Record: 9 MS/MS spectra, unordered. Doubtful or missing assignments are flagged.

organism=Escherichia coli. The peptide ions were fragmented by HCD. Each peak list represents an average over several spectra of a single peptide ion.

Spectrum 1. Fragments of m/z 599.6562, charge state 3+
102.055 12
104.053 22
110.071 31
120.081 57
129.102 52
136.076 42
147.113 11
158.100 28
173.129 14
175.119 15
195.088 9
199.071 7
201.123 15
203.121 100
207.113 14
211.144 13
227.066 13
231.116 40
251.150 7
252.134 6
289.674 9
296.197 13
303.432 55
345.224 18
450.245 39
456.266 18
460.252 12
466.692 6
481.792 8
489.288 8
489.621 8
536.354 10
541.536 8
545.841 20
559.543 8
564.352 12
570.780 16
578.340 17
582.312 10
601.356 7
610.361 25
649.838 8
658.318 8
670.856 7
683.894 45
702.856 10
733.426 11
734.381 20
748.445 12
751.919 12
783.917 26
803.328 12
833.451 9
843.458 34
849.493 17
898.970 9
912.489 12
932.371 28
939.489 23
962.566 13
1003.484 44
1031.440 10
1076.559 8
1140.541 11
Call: SDEVFEKLTGIKGAFR, probability 99%
Protein's organism: Escherichia coli
Interpreted peaks:
y1	175.119
y4	450.245
y5	578.340
y5^2+	289.674
y7	748.445
y8	849.493
y9^2+	481.792
y10^2+	545.841
y11^2+	610.361
y12^2+	683.894
y13^2+	733.426
y13^3+	489.288
y11-H2O^2+	601.356
parent^2+	898.970
imm(E)	102.055
imm(F)	120.081
y13^3+ isotope	489.621

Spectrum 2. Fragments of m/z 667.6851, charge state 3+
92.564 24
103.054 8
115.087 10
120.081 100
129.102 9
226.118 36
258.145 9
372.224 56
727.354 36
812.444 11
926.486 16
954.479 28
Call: RPEVMGGLGGFGALCALPQK, probability 60%
Interpreted peaks:
y3	372.224
b7	727.354
b10	954.479
y1-H2O	129.102
y2-NH3	258.145
a10	926.486
int(PQ)	226.118
imm(F)	120.081

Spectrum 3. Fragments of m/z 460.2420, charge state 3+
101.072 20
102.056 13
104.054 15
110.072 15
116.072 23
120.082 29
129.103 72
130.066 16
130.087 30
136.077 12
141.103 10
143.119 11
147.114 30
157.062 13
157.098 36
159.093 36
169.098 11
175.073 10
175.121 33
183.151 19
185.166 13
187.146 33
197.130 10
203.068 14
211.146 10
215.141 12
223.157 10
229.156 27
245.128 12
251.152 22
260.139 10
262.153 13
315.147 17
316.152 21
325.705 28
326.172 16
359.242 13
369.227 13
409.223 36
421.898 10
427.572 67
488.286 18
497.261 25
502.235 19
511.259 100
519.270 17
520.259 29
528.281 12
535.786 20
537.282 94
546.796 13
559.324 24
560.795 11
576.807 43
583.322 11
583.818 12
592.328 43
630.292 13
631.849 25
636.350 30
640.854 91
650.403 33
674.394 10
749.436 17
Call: SDLWQLVQFSR, probability 99%
Protein's organism: Escherichia coli
Interpreted peaks:
y1	175.121
y2	262.153
y3	409.223
y4	537.282
y5	636.350
y6	749.436
b2	203.068
b3	316.152
b4	502.235
b5	630.292
y2-NH3	245.128
y4-H2O	519.270
y4-NH3	520.259
y4-H2O^2+	260.139
a2	175.073
int(LVQF)	488.286
imm(Q)	101.072
imm(F)	120.082
imm(W)	159.093

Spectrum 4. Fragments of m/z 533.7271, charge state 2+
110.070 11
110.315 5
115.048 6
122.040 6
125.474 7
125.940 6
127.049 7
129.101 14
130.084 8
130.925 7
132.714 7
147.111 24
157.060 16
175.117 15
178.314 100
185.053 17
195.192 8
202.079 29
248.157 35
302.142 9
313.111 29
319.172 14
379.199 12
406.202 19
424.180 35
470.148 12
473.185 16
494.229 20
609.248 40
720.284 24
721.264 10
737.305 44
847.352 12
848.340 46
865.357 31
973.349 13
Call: SNQQDDMTK, probability 99%
Protein's organism: Escherichia coli
Interpreted peaks:
y1	147.111
y2	248.157
y3	379.199
y5	609.248
y6	737.305
y7	865.357
b2	202.079
y1-H2O	129.101
y1-NH3	130.084
y6-NH3	720.284
y7-H2O	847.352
y7-NH3	848.340
y7-H2O^2+	424.180
b2-NH3	185.053
b3-NH3	313.111
a3	302.142

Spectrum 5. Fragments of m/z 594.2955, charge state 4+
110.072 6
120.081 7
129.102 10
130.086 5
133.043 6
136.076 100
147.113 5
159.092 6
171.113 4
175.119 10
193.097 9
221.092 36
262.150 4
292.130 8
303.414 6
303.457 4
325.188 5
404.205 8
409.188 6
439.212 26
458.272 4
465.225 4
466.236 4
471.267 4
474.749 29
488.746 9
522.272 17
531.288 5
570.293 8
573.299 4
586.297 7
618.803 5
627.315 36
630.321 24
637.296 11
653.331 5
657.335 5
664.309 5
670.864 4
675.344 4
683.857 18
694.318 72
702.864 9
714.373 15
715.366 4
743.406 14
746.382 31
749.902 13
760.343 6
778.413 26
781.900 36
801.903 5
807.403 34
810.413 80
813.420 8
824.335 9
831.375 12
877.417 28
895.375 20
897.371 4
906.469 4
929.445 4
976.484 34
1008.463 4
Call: RKEQGNESPLNIIAC[+57.0215]ENM[+15.9949]VR, probability 90%
Protein's organism: Escherichia coli
Interpreted peaks:
y1	175.119
y5	664.309
y6	824.335
y7	895.375
y8	1008.463
b8	929.445
b8^2+	465.225
b10^2+	570.293
b11^2+	627.315
b12^2+	683.857
y4-CH4SO	471.267
y6-CH4SO	760.343
y7-CH4SO	831.375
b11-NH3^2+	618.803
b12-NH3^2+	675.344
imm(C(cam))	133.043

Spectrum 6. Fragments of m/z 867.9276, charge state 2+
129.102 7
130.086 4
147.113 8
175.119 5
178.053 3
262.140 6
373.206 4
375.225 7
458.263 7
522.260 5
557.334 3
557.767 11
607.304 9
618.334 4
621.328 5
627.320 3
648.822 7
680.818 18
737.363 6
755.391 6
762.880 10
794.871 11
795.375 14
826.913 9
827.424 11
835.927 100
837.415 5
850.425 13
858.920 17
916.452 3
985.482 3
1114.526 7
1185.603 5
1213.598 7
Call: RTVNFHTEEVM[+15.9949]LDK, probability 99%
Interpreted peaks:
y1	147.113
y2	262.140
y3	375.225
y4	522.260
y5	621.328
b5	618.334
b6	755.391
b8	985.482
b9	1114.526
b9^2+	557.767
b10	1213.598
b10^2+	607.304
b11^2+	680.818
b12^2+	737.363
b13^2+	794.871
y1-H2O	129.102
y1-NH3	130.086
y4-CH4SO	458.263
y5-CH4SO	557.334
y8-CH4SO	916.452
a10	1185.603
parent-CH4SO^2+	835.927
parent-H2O^2+	858.920
b13^2+ isotope	795.375

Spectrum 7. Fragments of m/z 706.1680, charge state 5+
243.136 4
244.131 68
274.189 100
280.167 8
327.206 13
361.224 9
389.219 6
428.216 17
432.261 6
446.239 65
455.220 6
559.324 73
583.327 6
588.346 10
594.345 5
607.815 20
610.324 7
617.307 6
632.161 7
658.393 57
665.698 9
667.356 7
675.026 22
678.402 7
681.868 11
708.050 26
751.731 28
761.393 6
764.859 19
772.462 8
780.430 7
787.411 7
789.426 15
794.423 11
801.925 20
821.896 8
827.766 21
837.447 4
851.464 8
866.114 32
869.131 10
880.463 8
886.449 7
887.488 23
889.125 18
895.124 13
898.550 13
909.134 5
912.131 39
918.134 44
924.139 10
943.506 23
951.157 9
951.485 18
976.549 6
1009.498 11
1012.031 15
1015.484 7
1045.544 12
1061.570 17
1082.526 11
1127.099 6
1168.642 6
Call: SDVLRPYRDLFPQIGQHVMIDDSSVVIGDVR, probability 99%
Interpreted peaks:
y2	274.189
y3	389.219
y4	446.239
y5	559.324
y5^2+	280.167
y6	658.393
b11^2+	681.868
b13^2+	794.423
b16^2+	943.506
b17^2+	1012.031
b17^3+	675.026
b18^2+	1061.570
b18^3+	708.050
b19^2+	1127.099
b19^3+	751.731
b20^3+	789.426
b21^3+	827.766
b22^3+	866.114
b23^3+	895.124
b24^3+	924.139

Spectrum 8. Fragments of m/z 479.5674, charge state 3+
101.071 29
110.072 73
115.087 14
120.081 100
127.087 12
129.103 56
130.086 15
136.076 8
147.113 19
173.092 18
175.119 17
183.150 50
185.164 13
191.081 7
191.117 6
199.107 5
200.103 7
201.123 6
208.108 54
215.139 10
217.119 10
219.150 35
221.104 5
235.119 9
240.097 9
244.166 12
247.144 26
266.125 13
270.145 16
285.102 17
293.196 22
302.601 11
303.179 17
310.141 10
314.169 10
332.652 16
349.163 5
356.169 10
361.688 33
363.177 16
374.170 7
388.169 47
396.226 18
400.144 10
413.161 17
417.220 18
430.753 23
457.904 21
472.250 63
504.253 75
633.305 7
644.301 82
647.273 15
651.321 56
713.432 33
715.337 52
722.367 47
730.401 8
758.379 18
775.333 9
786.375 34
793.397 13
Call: REVSGDAAFSNQR, probability 99%
Protein's organism: Escherichia coli
Interpreted peaks:
y1	175.119
y2	303.179
y3	417.220
y4	504.253
y5	651.321
y6	722.367
y6^2+	361.688
y7	793.397
b4	472.250
b6	644.301
b7	715.337
b8	786.375
y5-H2O	633.305
b7-H2O^2+	349.163
a8	758.379
imm(Q)	101.071
imm(F)	120.081

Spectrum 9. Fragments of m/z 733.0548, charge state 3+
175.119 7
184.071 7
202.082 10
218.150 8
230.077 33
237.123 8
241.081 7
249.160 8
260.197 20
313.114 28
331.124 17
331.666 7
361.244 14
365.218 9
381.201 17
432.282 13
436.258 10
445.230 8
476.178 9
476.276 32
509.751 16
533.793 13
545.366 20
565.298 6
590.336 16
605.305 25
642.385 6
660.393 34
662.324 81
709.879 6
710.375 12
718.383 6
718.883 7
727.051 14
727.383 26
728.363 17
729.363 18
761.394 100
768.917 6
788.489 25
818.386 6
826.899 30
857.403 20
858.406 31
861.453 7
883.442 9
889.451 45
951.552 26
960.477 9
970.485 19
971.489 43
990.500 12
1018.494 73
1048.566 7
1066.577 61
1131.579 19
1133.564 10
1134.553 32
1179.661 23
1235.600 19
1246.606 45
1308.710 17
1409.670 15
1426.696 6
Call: RFTAEGVQEIDYKDIATLK, probability 99%
Protein's organism: Escherichia coli
Interpreted peaks:
y2	260.197
y3	361.244
y4	432.282
y5	545.366
y6	660.393
y7	788.489
y8	951.552
y9	1066.577
y9^2+	533.793
y10	1179.661
y10^2+	590.336
y11	1308.710
y12^2+	718.883
y15^2+	861.453
b5	605.305
b6	662.324
b6^2+	331.666
b7	761.394
b7^2+	381.201
b8	889.451
b8^2+	445.230
b9	1018.494
b9^2+	509.751
b10	1131.579
b11	1246.606
b12	1409.670
b14^2+	826.899
b15^2+	883.442
y6-H2O	642.385
y9-H2O	1048.566
y12-H2O^2+	709.879
y12-NH3^2+	710.375
b14-NH3^2+	818.386
b17-H2O^2+	960.477
a9	990.500
parent-H2O^3+	727.051
parent-NH3^3+	727.383